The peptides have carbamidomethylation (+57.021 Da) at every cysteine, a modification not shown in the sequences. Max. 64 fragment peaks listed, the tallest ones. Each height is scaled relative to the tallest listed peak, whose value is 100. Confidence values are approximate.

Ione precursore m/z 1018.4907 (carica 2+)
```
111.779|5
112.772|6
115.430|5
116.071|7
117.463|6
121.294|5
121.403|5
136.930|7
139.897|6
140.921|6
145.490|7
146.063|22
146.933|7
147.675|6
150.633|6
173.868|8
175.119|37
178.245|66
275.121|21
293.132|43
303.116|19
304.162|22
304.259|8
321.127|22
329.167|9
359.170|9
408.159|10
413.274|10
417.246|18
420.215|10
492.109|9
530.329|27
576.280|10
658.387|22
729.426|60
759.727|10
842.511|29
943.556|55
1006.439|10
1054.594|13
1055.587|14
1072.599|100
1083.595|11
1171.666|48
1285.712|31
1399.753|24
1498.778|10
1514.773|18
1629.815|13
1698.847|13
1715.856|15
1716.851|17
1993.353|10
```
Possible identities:
#1 [+42.0106]-MFSNDNNVETLAQLIER [50%]
#2 [+42.0106]-MFSNDNNVETLAQIIER [50%]
Neutral mass: 2034.967 Da
Identified fragments, assuming the first:
* 146.063 = a1
* 175.119 = y1
* 293.132 = a2
* 303.116 = b2-H2O
* 304.162 = y2
* 321.127 = b2
* 408.159 = b3
* 417.246 = y3
* 530.329 = y4
* 658.387 = y5
* 729.426 = y6
* 842.511 = y7
* 943.556 = y8
* 1054.594 = y9-H2O
* 1072.599 = y9
* 1171.666 = y10
* 1285.712 = y11
* 1399.753 = y12
* 1514.773 = y13
* 1715.856 = y15
* 1716.851 = y15 iso1

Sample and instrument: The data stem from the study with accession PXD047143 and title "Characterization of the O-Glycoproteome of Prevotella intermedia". Taxonomy: Prevotella intermedia ATCC 25611 = DSM 20706. Experimental condition: strain: ATCC 25611. The protease used was trypsin. Measured on Orbitrap Fusion Lumos.